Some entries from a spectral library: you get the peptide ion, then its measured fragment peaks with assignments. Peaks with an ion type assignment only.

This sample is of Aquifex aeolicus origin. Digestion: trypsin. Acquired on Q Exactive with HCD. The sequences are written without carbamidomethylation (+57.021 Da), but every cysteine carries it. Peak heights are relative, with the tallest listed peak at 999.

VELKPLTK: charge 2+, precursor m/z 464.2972
pic 201.123 / 799 [a2]
pic 229.118 / 645 [b2]
pic 230.151 / 148 [y2-H2O]
pic 248.161 / 164 [y2]
pic 343.234 / 539 [y3-H2O]
pic 405.757 / 417 [y7-H2O²⁺]
pic 440.286 / 93 [y4-H2O]
pic 458.298 / 999 [y4]
pic 586.391 / 248 [y5]
pic 699.480 / 697 [y6]
pic 810.510 / 120 [y7-H2O]
pic 828.515 / 361 [y7]
Confidence in the match: very strong

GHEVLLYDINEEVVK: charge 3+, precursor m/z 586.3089
pic 173.129 / 232 [y3²⁺]
pic 195.088 / 200 [b2]
pic 246.182 / 186 [y2]
pic 324.131 / 313 [b3]
pic 345.250 / 107 [y3]
pic 373.135 / 205 [internal NEE]
pic 423.199 / 457 [b4]
pic 472.208 / 151 [internal DINE]
pic 474.295 / 147 [y4]
pic 536.282 / 828 [b5]
pic 603.338 / 113 [y5]
pic 633.318 / 130 [b11-H2O²⁺]
pic 649.366 / 999 [b6]
pic 700.349 / 112 [y6-NH3]
pic 717.378 / 834 [y6]
pic 812.442 / 131 [b7]
pic 830.460 / 314 [y7]
pic 927.480 / 418 [y8-H2O]
pic 928.467 / 235 [y8-NH3]
pic 945.491 / 542 [y8]
pic 1108.559 / 115 [y9]
Confidence in the match: very strong

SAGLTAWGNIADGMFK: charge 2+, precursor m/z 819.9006
pic 159.077 / 135 [b2]
pic 159.092 / 228 [immonium W]
pic 171.113 / 76 [internal GL]
pic 185.128 / 78 [internal IA]
pic 187.144 / 131 [internal LT-CO]
pic 197.129 / 86 [internal LT-H2O]
pic 198.088 / 66 [b3-H2O]
pic 215.140 / 200 [internal LT]
pic 216.098 / 674 [b3]
pic 242.150 / 144 [internal AGL]
pic 254.151 / 136 [internal GLT-H2O]
pic 272.162 / 141 [internal GLT]
pic 285.158 / 58 [internal GNI]
pic 294.181 / 159 [y2]
pic 301.186 / 303 [a4]
pic 311.173 / 59 [b4-H2O]
pic 329.183 / 148 [b4]
pic 343.198 / 123 [internal AGLT]
pic 402.235 / 57 [a5]
pic 412.219 / 148 [b5-H2O]
pic 430.230 / 98 [b5]
pic 482.242 / 451 [y4]
pic 483.254 / 333 [b6-H2O]
pic 501.270 / 110 [b6]
pic 597.269 / 598 [y5]
pic 668.308 / 442 [y6]
pic 781.394 / 152 [y7]
pic 895.434 / 162 [y8]
pic 934.439 / 106 [y9-H2O]
pic 952.455 / 999 [y9]
pic 1138.534 / 807 [y10]
pic 1191.571 / 59 [y11-H2O]
pic 1192.571 / 67 [y11-H2O 13C]
pic 1209.573 / 489 [y11]
pic 1293.604 / 64 [y12-NH3]
pic 1310.615 / 564 [y12]
Confidence in the match: very strong

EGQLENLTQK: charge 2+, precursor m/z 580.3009
pic 158.092 / 63 [internal GQ-CO]
pic 169.062 / 161 [b2-H2O]
pic 186.088 / 266 [internal GQ]
pic 187.071 / 69 [b2]
pic 187.144 / 73 [internal LT-CO]
pic 197.128 / 95 [internal LT-H2O]
pic 215.140 / 102 [internal LT]
pic 228.135 / 70 [internal NL]
pic 230.112 / 87 [internal TQ]
pic 243.135 / 58 [internal LE]
pic 244.092 / 89 [internal EN]
pic 257.161 / 90 [y2-H2O]
pic 258.145 / 165 [y2-NH3]
pic 275.171 / 163 [y2]
pic 297.120 / 999 [b3-H2O]
pic 315.130 / 188 [b3]
pic 357.178 / 82 [internal LEN]
pic 376.221 / 354 [y3]
pic 410.205 / 96 [b4-H2O]
pic 478.263 / 141 [y8-H2O²⁺]
pic 489.298 / 68 [y4]
pic 603.345 / 420 [y5]
pic 714.382 / 146 [y6-H2O]
pic 715.367 / 97 [y6-NH3]
pic 732.389 / 833 [y6]
pic 845.473 / 431 [y7]
Confidence in the match: very strong

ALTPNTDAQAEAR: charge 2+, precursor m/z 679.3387
pic 157.134 / 273 [a2]
pic 175.120 / 130 [y1]
pic 181.098 / 53 [internal TP-H2O]
pic 185.129 / 433 [b2]
pic 199.108 / 47 [internal TP]
pic 212.103 / 187 [internal PN]
pic 215.140 / 68 [internal LT]
pic 246.156 / 168 [y2]
pic 286.176 / 191 [b3]
pic 295.140 / 53 [internal TPN-H2O]
pic 313.152 / 62 [internal TPN]
pic 375.202 / 69 [y3]
pic 446.239 / 113 [y4]
pic 527.752 / 172 [y10-H2O²⁺]
pic 528.244 / 313 [y10-NH3²⁺]
pic 536.755 / 899 [y10²⁺]
pic 574.297 / 133 [y5]
pic 578.271 / 209 [y11-H2O²⁺]
pic 587.276 / 365 [y11²⁺]
pic 645.331 / 311 [y6]
pic 670.339 / 102 [precursor-H2O²⁺]
pic 760.355 / 228 [y7]
pic 861.404 / 318 [y8]
pic 975.448 / 282 [y9]
pic 1072.500 / 999 [y10]
pic 1173.555 / 109 [y11]
Confidence in the match: very strong

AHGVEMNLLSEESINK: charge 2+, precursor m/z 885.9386
pic 173.128 / 98 [internal LS-CO]
pic 181.109 / 128 [a2]
pic 201.123 / 136 [internal LS]
pic 209.103 / 999 [b2]
pic 261.156 / 403 [y2]
pic 266.125 / 416 [b3]
pic 315.166 / 181 [internal SIN]
pic 337.196 / 102 [a4]
pic 365.193 / 284 [b4]
pic 461.270 / 204 [y4]
pic 494.234 / 243 [b5]
pic 590.314 / 118 [y5]
pic 625.276 / 166 [b6]
pic 739.307 / 129 [b7]
pic 806.391 / 266 [y7]
pic 850.421 / 166 [y15²⁺]
pic 850.916 / 233 [y15²⁺ 13C]
pic 852.404 / 171 [b8]
pic 877.429 / 140 [precursor-NH3²⁺]
pic 919.466 / 134 [y8]
pic 965.485 / 258 [b9]
pic 1032.554 / 110 [y9]
pic 1146.595 / 114 [y10]
pic 1277.631 / 224 [y11]
pic 1310.584 / 105 [b12]
pic 1406.681 / 396 [y12]
pic 1510.714 / 108 [b14]
pic 1562.766 / 694 [y14]
Confidence in the match: very strong